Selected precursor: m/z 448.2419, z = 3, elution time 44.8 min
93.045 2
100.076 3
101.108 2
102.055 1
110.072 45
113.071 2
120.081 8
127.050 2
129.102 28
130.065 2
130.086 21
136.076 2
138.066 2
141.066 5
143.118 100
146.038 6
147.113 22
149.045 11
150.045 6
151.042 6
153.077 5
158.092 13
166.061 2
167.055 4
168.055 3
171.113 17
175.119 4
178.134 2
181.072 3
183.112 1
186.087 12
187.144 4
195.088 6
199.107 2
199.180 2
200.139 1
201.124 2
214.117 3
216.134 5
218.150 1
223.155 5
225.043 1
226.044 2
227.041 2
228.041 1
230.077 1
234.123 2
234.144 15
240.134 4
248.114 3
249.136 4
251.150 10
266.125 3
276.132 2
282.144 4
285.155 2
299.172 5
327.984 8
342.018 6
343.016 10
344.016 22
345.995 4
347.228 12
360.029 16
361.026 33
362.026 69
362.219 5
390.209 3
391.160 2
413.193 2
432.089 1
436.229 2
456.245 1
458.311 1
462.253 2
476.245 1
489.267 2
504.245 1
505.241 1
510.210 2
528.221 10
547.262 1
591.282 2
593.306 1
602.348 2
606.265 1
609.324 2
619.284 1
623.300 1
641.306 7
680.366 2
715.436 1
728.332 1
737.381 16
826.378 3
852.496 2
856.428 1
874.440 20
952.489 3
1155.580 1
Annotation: 101.108 immonium K | 110.072 immonium H | 120.081 immonium F | 129.102 y1-H2O+ | 130.086 y1-NH3+ | 143.118 a2+ | 147.113 y1+ | 158.092 internal NA-CO | 171.113 b2+ | 183.112 internal LS-H2O | 186.087 internal NA | 195.088 internal HG | 201.124 internal LS | 214.117 internal VN | 216.134 y2-H2O+ | 223.155 internal LH-CO | 234.144 y2+ | 251.150 internal LH | 266.125 internal HGA | 276.132 internal GAF | 285.155 b3+ | 299.172 internal NAL | 347.228 y3+ | 391.160 internal GAFD | 413.193 internal HGAF | 436.229 internal NALH | 462.253 y4+ | 609.324 y5+ | 680.366 y6+ | 737.381 y7+ | 856.428 y8-H2O+ | 874.440 y8+ | 1155.580 y11-NH3+
Potential peptides:
* AVNALHGAFDLSK: 99%
Modifications: none
Elemental formula: C60H95N17O18
Bond coverage: 10 of 12
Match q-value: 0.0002
Protein's organism: Priestia megaterium
Order not shown by the fragments: A1-V2, A4-L5

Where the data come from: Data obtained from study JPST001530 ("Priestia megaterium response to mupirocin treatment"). In terms of species, the sample is from Priestia megaterium NBRC 15308 = ATCC 14581. Conditions of this sample: strain: NBRC 15308 (ATCC 14581). The protein sample was treated with trypsin for digestion. Instrument: Q Exactive.